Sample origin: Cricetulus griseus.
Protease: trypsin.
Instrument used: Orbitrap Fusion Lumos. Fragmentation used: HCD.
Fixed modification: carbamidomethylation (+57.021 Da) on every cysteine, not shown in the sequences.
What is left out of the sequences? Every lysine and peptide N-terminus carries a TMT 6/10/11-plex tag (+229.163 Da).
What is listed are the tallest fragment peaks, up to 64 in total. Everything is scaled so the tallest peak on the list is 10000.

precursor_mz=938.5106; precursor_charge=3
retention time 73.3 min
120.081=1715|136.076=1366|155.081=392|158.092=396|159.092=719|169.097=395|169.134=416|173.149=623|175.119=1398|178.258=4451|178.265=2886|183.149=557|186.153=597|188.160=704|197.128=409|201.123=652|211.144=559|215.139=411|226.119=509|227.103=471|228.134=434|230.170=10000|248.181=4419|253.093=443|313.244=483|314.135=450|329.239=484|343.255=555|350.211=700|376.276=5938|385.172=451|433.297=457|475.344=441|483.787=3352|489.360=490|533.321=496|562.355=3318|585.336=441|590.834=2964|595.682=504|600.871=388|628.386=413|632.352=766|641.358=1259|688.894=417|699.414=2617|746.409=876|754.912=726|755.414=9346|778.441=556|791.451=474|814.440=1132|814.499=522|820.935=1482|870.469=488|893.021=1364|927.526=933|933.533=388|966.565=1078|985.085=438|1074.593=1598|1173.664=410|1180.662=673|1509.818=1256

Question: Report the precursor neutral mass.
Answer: The value is 2812.510 Da, the product of (m/z − 1.00728) and 3.

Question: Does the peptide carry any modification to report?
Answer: No modification to report.

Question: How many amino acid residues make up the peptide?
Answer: It contains 17 residues.

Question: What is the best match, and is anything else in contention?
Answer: TKYDVDTLDMVFLDHWK
Confidence: secure

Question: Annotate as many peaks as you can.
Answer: 376.276 y1, 562.355 y2, 699.414 y3, 350.211 y3 2+, 814.440 y4, 927.526 y5, 1074.593 y6, 1173.664 y7, 966.565 b4, 483.787 b4 2+, 533.321 b5 2+, 1180.662 b6, 590.834 b6 2+, 641.358 b7 2+, 1509.818 b9, 755.414 b9 2+, 820.935 b10 2+, 870.469 b11 2+, 632.352 b7-H2O 2+, 688.894 b8-H2O 2+, 746.409 b9-H2O 2+, 197.128 internal-TL-H2O, 215.139 internal-TL, 253.093 internal-DH, 120.081 Imm-F, 136.076 Imm-Y, 159.092 Imm-W, 230.170 tag ion

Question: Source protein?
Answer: Catechol O-methyltransferase (Comt, G3HEP7), residues 172 to 188 (not unique: other genes encoding it, 1).

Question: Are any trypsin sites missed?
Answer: 1; cleavage was missed after K2.

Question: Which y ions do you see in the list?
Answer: y1, y2, y3, y4, y5, y6 and y7.